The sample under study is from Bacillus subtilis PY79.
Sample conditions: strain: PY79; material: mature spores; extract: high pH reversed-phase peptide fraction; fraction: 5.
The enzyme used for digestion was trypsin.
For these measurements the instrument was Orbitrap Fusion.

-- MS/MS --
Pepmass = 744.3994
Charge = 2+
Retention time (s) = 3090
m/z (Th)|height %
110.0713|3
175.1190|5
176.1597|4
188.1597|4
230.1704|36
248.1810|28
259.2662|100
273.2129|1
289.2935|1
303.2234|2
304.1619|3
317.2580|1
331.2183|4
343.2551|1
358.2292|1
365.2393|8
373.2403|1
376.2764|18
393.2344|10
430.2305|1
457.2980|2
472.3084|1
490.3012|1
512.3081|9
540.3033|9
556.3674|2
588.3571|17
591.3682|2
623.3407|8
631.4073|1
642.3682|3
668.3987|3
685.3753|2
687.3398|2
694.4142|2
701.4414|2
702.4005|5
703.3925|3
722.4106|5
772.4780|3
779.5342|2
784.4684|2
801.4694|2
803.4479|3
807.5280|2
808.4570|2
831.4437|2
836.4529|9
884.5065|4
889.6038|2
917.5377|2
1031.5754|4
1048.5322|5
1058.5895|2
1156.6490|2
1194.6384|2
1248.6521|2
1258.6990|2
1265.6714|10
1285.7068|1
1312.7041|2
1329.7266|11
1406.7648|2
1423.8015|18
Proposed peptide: [TMT6plex]-YFM[Oxidation]VNPDK[TMT6plex] 99%
Calculated mass: 1486.7896 Da
Precursor mass error: -3.6 ppm
Intensity explained: 37%
Bond coverage: 6 of 7
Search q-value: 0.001
Neutral mass: 1486.784 Da
Residues the ladder does not order: P6-D7
Peaks accounted for:
376.2764: y1+ +K[TMT6plex]
588.3571: y3+ +PD
702.4005: y4+ +N
801.4694: y5+ +V
393.2344: b1+ +[TMT6plex]-Y
540.3033: b2+ +F
687.3398: b3+ +M[Oxidation]
685.3753: y4-NH3+
884.5065: y6-CH4SO+
1031.5754: y7-CH4SO+
623.3407: b3-CH4SO+
722.4106: b4-CH4SO+
836.4529: b5-CH4SO+
1048.5322: b7-CH4SO+
365.2393: a1+
512.3081: a2+
230.1704: cleaved tag
Likely interfering peptide: [TMT6plex]-TVASLAPETTIR, 2+, precursor 744.43. Ions: y1+ 175.1190, y4+ 490.3012, b5+ 701.4414, b6+ 772.4780, y10+ 1058.5895